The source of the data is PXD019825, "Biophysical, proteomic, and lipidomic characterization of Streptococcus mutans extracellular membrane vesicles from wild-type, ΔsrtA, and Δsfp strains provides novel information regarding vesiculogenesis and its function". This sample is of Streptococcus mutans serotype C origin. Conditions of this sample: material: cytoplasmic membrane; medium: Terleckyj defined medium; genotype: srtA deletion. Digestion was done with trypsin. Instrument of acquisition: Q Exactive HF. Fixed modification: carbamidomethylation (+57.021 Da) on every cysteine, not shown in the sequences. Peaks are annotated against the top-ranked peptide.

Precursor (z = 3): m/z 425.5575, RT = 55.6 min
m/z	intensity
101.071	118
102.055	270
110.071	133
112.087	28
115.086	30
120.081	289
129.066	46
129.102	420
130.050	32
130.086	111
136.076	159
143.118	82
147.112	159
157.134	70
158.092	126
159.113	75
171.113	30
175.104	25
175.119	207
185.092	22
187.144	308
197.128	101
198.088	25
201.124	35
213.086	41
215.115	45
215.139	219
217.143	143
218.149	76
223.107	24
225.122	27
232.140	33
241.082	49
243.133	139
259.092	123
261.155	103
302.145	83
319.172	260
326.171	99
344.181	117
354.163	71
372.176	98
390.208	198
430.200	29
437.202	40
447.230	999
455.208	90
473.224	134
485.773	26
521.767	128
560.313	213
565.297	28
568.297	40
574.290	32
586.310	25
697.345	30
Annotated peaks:
ion	m/z
GA-CO internal	101.071
imm E	102.055
imm R-NH3	112.087
GA internal	129.066
IG-CO internal	143.118
y1-NH3	158.092
IG internal	171.113
y1	175.119
a2	187.144
b2-H2O	197.128
y2-NH3	215.115
b2	215.139
LE-H2O internal	225.122
y2	232.140
EE-H2O internal	241.082
LE internal	243.133
EE internal	259.092
y3-NH3	302.145
y3	319.172
b3-H2O	326.171
b3	344.181
LEE-H2O internal	354.163
LEE internal	372.176
y4	390.208
y5-NH3	430.200
y5	447.230
b4	473.224
y6	560.313
b5-H2O	568.297
b5	586.310
b6-H2O	697.345
Top hit: TLEELEIGASGR (99%)
PTMs: none
Calculated monoisotopic mass: 1273.6514 Da
Matched intensity: 65%
Protein match: Cysteine--tRNA ligase (cysS, Q8DWA9)
Species: Streptococcus mutans
Neutral mass: 1273.651 Da
Residues whose order the peaks leave open: T1-L2